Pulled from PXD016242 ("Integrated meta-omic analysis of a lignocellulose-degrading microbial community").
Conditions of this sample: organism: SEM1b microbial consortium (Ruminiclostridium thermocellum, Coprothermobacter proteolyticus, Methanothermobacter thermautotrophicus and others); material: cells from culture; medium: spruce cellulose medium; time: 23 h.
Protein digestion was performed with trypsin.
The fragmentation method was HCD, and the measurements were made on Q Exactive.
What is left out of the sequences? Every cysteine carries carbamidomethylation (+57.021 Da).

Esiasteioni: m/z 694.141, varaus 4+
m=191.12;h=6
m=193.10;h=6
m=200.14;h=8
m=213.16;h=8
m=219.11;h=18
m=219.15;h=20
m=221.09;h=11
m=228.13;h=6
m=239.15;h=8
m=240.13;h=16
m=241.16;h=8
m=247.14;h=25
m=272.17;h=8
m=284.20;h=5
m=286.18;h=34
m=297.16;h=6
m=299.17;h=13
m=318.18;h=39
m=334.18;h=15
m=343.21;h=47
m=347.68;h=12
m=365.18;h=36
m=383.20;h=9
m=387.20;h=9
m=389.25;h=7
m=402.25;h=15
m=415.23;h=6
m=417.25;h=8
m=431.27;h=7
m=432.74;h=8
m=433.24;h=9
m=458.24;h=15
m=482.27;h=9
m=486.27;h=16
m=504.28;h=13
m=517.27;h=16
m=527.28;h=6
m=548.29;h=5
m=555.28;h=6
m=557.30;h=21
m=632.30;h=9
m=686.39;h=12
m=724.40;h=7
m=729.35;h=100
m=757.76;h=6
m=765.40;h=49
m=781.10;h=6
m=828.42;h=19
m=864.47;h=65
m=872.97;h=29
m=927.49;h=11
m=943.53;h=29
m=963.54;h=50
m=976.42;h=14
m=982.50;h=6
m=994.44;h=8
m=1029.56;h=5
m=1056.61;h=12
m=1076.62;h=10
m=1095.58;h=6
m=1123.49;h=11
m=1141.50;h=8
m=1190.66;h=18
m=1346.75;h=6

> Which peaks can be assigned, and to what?
272.17: y2 | 343.21: y3 | 458.24: y4 | 557.30: y5 | 347.68: y6++ | 765.40: y7 | 383.20: y7++ | 864.47: y8 | 432.74: y8++ | 963.54: y9 | 482.27: y9++ | 1076.62: y10 | 1190.66: y11 | 1346.75: y13 | 872.97: y17++ | 1029.56: y20++ | 724.40: y21+++ | 781.10: y23+++ | 286.18: b3 | 433.24: b4 | 504.28: b5 | 415.23: b4-H2O | 486.27: b5-H2O | 191.12: internal-FA-CO | 200.14: internal-NI-CO | 213.16: internal-VL | 219.11: internal-FA | 219.15: internal-VF-CO | 228.13: internal-NI | 247.14: internal-VF | 284.20: internal-AVL | 299.17: internal-LGQ | 318.18: internal-VFA | 417.25: internal-VVFA | 431.27: internal-FAVL | 555.28: internal-PATEGV

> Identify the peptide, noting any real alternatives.
SVVFAVLGQKPATEGVNIVVAHVDAPR (0.99)

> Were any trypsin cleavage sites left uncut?
Missed sites: 0.

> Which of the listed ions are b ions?
b3, b4 and b5.